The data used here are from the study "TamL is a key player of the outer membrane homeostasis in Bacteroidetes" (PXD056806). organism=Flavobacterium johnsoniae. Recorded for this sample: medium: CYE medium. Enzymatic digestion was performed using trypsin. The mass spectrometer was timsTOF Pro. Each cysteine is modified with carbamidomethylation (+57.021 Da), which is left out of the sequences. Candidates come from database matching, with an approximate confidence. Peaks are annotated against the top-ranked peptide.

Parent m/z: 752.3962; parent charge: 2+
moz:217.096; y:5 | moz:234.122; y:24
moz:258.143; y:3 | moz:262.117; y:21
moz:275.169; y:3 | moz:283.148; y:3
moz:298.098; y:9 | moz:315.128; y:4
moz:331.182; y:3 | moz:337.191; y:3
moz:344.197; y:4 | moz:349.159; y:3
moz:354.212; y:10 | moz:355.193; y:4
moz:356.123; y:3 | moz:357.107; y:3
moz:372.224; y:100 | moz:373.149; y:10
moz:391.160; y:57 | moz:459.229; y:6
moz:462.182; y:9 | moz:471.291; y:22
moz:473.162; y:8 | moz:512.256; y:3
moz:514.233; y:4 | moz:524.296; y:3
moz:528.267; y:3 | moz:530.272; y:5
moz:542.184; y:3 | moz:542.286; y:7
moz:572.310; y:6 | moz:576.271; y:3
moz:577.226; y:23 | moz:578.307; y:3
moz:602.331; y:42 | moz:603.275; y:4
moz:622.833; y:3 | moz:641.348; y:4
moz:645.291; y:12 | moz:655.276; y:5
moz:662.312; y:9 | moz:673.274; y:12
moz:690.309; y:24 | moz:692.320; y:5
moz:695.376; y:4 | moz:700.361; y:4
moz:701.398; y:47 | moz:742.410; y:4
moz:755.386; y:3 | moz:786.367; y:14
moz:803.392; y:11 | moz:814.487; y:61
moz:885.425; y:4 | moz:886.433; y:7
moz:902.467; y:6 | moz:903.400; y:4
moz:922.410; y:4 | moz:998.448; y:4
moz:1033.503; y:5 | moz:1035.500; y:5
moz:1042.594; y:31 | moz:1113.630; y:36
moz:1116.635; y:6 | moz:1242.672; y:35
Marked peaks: a2 234.122, y2-NH3 258.143, b2 262.117, y2 275.169, internal LVM 344.197, y3-H2O 354.212, y3-NH3 355.193, y3 372.224, b3-H2O 373.149, b3 391.160, y4 471.291, b5 577.226, y5 602.331, a6 662.312, b6-NH3 673.274, b6 690.309, y12^2 695.376, y6 701.398, b7-NH3 786.367, b7 803.392, y7 814.487, b8-NH3 885.425, b8 902.467, b9 1033.503, y9 1042.594, y10 1113.630, y11 1242.672
Best hit: NFEADILVMVPQK (confidence 99%)
Mods: none; Chemical formula: C68H110N16O20S; Theoretical neutral mass: 1502.7803 Da; Matched intensity: 78%; Bond coverage: 11 of 12; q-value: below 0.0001; Protein's organism: Flavobacterium johnsoniae